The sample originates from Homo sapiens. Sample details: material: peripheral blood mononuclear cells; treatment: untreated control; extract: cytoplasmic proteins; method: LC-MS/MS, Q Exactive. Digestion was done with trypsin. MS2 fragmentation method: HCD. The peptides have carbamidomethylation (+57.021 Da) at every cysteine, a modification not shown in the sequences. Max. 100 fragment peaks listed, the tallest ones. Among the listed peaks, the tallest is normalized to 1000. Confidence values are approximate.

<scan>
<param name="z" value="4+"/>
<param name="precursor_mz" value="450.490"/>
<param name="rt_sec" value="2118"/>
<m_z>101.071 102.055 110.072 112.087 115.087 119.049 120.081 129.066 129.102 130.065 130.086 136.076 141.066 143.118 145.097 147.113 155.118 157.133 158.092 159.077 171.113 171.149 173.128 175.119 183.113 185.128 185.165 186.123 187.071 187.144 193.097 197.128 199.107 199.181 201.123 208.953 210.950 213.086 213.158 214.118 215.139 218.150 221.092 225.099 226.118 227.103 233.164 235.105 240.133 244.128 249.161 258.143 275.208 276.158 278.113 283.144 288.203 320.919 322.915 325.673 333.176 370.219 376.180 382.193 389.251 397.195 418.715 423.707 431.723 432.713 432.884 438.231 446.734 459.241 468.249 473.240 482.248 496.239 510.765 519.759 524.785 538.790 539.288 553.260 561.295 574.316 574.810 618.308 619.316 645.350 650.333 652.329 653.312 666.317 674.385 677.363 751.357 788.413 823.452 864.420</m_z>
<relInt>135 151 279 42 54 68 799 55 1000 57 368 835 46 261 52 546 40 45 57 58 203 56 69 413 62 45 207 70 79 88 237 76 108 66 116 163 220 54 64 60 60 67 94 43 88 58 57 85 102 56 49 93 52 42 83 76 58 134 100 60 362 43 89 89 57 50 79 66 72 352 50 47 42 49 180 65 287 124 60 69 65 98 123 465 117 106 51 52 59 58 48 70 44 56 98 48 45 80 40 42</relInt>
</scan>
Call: TPDKVN[+0.9840]HAVLAVGYGEK
Match confidence: almost certain
Mods: deamidation on N6
Chemical formula: C80H127N21O26
Calculated monoisotopic mass: 1797.9261 Da
Share of listed intensity explained: 45%
Protein match: Pro-cathepsin H (CTSH, P09668)
Protein positions: 275-291
Protein's organism: Homo sapiens
Neutral mass: 1797.931 Da
Peak annotations:
m/z 147.113: y(1)
m/z 276.158: y(2)
m/z 333.176: y(3)
m/z 496.239: y(4)
m/z 553.260: y(5)
m/z 652.329: y(6)
m/z 199.107: b(2)
m/z 397.195: b(7)^2
m/z 864.420: b(8)
m/z 432.713: b(8)^2
m/z 482.248: b(9)^2
m/z 538.790: b(10)^2
m/z 129.102: y(1)-H2O
m/z 130.086: y(1)-NH3
m/z 258.143: y(2)-H2O
m/z 423.707: b(8)-H2O^2
m/z 473.240: b(9)-H2O^2
m/z 171.113: a(2)
m/z 278.113: int. GYG
m/z 102.055: Imm-E
m/z 110.072: Imm-H
m/z 136.076: Imm-Y
m/z 539.288: b(10)^2 isotope